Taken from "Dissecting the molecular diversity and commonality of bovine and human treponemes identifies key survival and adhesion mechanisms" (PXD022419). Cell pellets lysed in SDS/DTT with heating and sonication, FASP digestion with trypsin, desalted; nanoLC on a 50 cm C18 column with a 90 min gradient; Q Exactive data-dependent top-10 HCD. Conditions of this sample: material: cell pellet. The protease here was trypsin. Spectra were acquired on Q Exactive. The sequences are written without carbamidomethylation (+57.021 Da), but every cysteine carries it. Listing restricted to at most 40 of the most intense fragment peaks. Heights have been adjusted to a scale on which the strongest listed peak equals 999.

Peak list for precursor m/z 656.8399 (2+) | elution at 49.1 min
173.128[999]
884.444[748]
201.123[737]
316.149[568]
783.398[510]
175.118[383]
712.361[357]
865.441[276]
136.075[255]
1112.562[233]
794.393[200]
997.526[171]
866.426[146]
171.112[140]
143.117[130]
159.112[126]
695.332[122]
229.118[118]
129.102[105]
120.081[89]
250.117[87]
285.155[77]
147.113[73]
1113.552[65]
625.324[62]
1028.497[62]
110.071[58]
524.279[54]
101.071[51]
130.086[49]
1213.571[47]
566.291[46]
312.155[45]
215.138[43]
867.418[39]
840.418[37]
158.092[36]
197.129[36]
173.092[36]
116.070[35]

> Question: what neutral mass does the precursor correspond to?
The calculation (m/z − 1.00728) × 2 returns 1311.665 Da.

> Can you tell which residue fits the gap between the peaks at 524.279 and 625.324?
The distance between the peaks is 101.045, which fits the residue mass of threonine (T), 101.048.

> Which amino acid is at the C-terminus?
R = arginine.

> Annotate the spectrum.
y1+ +R at 175.118, y4+ +YSV at 524.279, y5+ +T at 625.324, y6+ +S at 712.361, y7+ +A at 783.398, y8+ +T at 884.444, y9+ +I at 997.526, y10+ +D at 1112.562, b2+ +SL at 201.123, b3+ +D at 316.149, y1-NH3+ at 158.092, y6-NH3+ at 695.332, y8-H2O+ at 866.426, y8-NH3+ at 867.418, a2+ at 173.128, internal TA at 173.092, internal IT-H2O at 197.129, internal IT at 215.138, internal LD at 229.118, imm(Y) at 136.075

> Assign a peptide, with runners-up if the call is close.
- SLDITASTYSVR 0.99

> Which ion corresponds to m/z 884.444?
It is y8+ at m/z 884.444: the last 8 residues (TASTYSVR), charge 1+.